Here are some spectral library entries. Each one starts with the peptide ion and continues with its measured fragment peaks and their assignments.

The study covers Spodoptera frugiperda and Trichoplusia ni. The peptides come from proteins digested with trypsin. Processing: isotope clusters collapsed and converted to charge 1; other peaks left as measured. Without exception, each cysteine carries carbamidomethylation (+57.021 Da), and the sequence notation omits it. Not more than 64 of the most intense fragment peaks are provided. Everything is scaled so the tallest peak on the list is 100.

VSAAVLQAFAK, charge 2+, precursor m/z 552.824
110.0716: 47% / 115.0870: 12% [int(AA-CO)] / 120.0811: 81% [imm(F)] / 129.1024: 70% [y1-H2O] / 130.0865: 38% [y1-NH3] / 131.0816: 15% [int(SA-CO)] / 136.0758: 100% / 141.1023: 18% / 143.0816: 13% [int(AA)] / 143.1180: 16% [int(AV-CO)]
147.1129: 67% [y1] / 159.0767: 25% [int(SA)] / 159.1129: 62% [a2] / 166.0864: 30% / 169.0972: 78% [b2-H2O] / 171.1131: 12% [int(AV)] / 173.1288: 10% / 175.1190: 23% / 183.0555: 12% / 185.0716: 38%
185.1285: 12% / 185.1648: 12% / 186.1235: 14% / 187.1078: 51% [b2] / 195.1128: 13% / 197.1283: 11% / 199.1806: 63% / 201.1234: 16% [y2-NH3] / 204.1344: 57% / 218.1500: 24% [y2]
227.1755: 62% / 230.1135: 39% [int(SAA)] / 231.1137: 13% / 235.1439: 18% / 240.1343: 69% [b3-H2O] / 242.1501: 41% [int(LQ)] / 258.1451: 29% [b3] / 267.2430: 16% / 277.1196: 18% / 294.1814: 15%
295.2379: 13% / 298.2121: 11% / 301.1873: 23% [a4] / 311.1691: 18% [b4-H2O] / 313.1870: 25% [int(LQA)] / 329.1829: 43% [b4] / 340.2592: 12% / 341.2205: 11% [int(VLQ)] / 365.2191: 42% [y3] / 367.1972: 61%
412.2573: 10% [int(AVLQ)] / 436.2569: 50% [y4] / 482.2229: 13% / 547.2891: 22% [y5-NH3] / 564.3126: 33% [y5] / 584.3152: 42% / 655.3516: 28% / 677.3978: 83% [y6] / 768.4355: 26% / 776.4665: 43% [y7]
847.5027: 31% [y8] / 881.5263: 22% / 918.5397: 30% [y9] / 1005.5718: 26% [y10]
Estimated probability: 0.99